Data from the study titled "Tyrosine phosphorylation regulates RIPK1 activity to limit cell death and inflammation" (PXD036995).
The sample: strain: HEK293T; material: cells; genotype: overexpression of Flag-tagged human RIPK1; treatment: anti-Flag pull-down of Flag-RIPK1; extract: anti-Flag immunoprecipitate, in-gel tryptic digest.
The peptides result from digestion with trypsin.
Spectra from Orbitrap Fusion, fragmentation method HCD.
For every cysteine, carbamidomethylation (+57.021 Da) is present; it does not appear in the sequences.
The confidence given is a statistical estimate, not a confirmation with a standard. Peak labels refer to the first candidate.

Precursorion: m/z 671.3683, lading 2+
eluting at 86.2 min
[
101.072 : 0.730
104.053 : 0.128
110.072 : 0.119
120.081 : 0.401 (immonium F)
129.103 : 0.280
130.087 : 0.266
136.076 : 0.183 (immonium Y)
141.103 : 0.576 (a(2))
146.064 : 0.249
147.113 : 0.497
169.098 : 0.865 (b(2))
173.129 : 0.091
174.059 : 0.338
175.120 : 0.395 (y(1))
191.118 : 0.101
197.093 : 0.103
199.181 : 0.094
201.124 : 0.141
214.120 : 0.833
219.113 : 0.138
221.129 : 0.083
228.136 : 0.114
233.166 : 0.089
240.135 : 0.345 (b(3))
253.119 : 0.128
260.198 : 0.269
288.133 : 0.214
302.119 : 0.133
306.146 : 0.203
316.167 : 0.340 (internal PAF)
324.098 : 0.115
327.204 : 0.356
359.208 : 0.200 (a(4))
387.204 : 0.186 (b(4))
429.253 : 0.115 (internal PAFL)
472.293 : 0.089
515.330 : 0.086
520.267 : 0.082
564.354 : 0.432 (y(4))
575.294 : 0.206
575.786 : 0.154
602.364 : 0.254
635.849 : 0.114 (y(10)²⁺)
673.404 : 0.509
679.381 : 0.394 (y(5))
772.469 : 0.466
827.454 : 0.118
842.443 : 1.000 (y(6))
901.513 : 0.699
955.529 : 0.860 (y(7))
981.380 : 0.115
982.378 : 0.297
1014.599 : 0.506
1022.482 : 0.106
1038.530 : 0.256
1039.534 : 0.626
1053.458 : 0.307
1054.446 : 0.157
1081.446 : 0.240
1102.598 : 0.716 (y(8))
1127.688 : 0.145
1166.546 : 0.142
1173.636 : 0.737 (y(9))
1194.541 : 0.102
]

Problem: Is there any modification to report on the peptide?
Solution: No, none to report.

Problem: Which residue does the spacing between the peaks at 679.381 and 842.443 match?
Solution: The residue mass of tyrosine (Y) is 163.063, which matches the gap of 163.062.

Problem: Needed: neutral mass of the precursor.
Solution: M = (m/z − 1.00728) × 2 = 1340.722 Da.

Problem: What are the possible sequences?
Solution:
* APAFLYDIYLR - confident, 99%
Likely interfering peptide: VNILEVASGAVLR (2+), giving b(2) 214.120, b(3) 327.204, y(5) 515.330, y(6) 602.364, y(7) 673.404, y(8) 772.469, y(9) 901.513, y(10) 1014.599, y(11) 1127.688